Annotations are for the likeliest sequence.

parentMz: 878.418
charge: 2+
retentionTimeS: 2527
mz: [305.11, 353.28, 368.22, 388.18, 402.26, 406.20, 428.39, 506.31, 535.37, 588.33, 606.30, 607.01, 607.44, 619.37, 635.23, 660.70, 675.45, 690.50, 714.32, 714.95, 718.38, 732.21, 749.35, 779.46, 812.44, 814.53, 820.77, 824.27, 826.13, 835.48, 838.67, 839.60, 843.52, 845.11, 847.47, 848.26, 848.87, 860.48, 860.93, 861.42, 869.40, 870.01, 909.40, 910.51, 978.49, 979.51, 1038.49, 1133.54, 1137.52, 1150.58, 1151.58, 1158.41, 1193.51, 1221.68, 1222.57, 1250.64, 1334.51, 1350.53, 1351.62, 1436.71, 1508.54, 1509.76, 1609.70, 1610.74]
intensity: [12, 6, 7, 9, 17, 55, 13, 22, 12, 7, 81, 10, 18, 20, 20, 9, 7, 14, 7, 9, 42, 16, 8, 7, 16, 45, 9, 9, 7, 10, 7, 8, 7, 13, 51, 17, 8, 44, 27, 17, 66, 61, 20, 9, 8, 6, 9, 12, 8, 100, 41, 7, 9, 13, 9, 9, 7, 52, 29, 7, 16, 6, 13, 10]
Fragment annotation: 1150.58 = b10, 606.30 = y6, 869.40 = precursor-H2O 2+, 406.20 = y4, 1350.53 = b12, 847.47 = b7, 718.38 = b6, 1151.58 = b10 iso1, 1351.62 = b12 iso1, 506.31 = b4, 619.37 = b5, 909.40 = y9, 1508.54 = b14, 690.50 = y13 2+ or a6, 1221.68 = b11, 1609.70 = b15, 305.11 = y3, 535.37 = y5, 1133.54 = b10-NH3, 1610.74 = b15 iso1, 1222.57 = b11 iso1, 1250.64 = y12, 388.18 = y4-H2O, 910.51 = y9 iso1, 1038.49 = y10, 1137.52 = y11, 588.33 = y6-H2O, 1436.71 = y14
Top candidate: RYGEIVESTDAETGTK
Chance of being right: 0.99
PTMs: none
Elemental formula: C73H118N20O30
Theoretical neutral mass: 1754.8323 Da
Intensity explained: 60%
Bonds covered: 11 of 15
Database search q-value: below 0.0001
From protein: Uncharacterized protein (AB1Y20_006771, A0AB34J1B5)
Neutral mass: 1754.821 Da

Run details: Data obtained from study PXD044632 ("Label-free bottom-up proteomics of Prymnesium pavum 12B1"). Taxon: Prymnesium parvum. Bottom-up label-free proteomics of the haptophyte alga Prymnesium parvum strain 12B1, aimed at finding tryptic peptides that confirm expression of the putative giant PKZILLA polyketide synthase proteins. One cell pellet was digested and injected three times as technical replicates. Sample details: strain: 12B1; material: lyophilized cell pellet; extract: tryptic peptides (urea/SDS lysate). Enzymatic digestion was performed using trypsin. Instrument: Orbitrap Fusion; fragmentation: CID. Fragments were measured at unit resolution, so match them within 0.5 m/z.